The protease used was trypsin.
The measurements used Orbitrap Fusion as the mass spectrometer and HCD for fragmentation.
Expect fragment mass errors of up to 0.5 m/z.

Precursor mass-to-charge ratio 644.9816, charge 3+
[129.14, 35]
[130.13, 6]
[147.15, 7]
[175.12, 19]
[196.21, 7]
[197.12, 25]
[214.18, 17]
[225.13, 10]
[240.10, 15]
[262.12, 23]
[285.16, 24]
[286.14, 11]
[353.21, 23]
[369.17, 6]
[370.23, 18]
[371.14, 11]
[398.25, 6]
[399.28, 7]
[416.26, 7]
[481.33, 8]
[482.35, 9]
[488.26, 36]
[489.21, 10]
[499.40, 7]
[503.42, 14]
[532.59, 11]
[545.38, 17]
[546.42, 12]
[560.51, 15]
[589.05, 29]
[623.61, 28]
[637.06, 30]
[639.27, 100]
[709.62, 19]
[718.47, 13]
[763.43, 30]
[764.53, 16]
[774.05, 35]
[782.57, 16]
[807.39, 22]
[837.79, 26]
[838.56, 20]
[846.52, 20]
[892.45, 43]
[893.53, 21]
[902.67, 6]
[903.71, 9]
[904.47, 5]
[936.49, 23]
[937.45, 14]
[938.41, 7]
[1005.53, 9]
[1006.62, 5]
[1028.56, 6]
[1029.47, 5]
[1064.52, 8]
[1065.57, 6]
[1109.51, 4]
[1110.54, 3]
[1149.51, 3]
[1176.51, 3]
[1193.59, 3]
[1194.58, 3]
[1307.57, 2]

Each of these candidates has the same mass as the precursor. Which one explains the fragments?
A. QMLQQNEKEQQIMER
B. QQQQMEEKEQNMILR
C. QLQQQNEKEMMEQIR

QLQQQNEKEMMEQIR, option C.

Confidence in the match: 0.99
Peak annotations: 175.12 (y1); 214.18 (a2); 225.13 (b2-NH3); 353.21 (b3-NH3); 370.23 (b3); 398.25 (y3-H2O); 399.28 (y3-NH3); 416.26 (y3); 481.33 (b4-NH3); 499.40 (b8(2+)); 532.59 (y8(2+)); 545.38 (y4); 639.27 (p-H2O(3+)); 718.47 (y11(2+)); 782.57 (y12(2+)); 807.39 (y6); 846.52 (y13(2+)); 936.49 (y7); 937.45 (y7 isotope); 1064.52 (y8); 1065.57 (y8 isotope); 1109.51 (b9-NH3); 1110.54 (b9-NH3 isotope); 1176.51 (y9-NH3); 1193.59 (y9); 1194.58 (y9 isotope); 1307.57 (y10)